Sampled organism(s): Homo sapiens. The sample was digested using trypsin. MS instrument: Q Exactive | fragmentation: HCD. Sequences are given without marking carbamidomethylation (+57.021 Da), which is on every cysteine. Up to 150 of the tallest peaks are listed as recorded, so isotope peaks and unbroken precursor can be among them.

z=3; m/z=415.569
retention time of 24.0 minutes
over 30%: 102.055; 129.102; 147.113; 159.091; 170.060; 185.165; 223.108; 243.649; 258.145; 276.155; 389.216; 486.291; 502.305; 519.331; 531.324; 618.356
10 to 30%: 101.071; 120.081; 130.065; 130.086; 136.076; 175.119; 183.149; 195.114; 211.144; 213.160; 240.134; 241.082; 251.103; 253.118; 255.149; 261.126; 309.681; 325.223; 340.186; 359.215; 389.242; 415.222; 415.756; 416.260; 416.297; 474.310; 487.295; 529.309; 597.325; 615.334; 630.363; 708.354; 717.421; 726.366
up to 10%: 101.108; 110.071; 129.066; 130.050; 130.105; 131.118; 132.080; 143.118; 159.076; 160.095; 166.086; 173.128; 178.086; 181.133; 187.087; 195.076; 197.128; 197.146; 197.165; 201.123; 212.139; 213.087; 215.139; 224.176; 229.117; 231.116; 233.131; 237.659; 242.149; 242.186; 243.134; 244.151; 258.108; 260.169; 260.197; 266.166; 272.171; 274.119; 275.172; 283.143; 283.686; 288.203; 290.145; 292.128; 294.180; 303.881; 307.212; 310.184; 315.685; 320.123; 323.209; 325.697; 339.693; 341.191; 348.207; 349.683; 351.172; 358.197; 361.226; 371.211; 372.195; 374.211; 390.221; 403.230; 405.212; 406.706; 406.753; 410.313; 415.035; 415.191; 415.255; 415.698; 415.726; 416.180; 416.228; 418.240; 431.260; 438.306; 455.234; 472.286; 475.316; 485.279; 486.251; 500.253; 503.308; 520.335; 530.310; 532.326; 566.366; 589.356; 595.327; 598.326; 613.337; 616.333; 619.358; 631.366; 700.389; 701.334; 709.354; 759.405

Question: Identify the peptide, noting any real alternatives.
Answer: KLM(+15.99)LQEPLEK
Match confidence: 0.99

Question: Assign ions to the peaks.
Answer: 147.113: y1 +K; 276.155: y2 +E; 389.242: y3 +L; 486.291: y4 +P; 243.649: y4++; 615.334: y5 +E; 242.186: b2 +KL; 195.114: b3++ +M(+15.99); 502.305: b4 +L; 630.363: b5 +Q; 315.685: b5++; 759.405: b6 +E; 485.279: b8++ +PL; 129.102: y1-H2O; 130.086: y1-NH3; 258.145: y2-H2O; 597.325: y5-H2O; 726.366: y6-NH3; 224.176: b2-H2O; 325.223: b3-CH4SO; 371.211: b3-H2O; 438.306: b4-CH4SO; 566.366: b5-CH4SO; 613.337: b5-NH3; 101.108: a1; 361.226: a3; 474.310: a4; 340.186: EPL internal; 374.211: LM(+15.99)L internal; 101.071: immonium Q; 102.055: immonium E; 244.151: y4++ isotope; 341.191: EPL internal isotope; 475.316: a4 isotope; 487.295: y4 isotope; 503.308: b4 isotope; 598.326: y5-H2O isotope; 616.333: y5 isotope; 631.366: b5 isotope

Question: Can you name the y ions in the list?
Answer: y1, y2, y3, y4 and y5.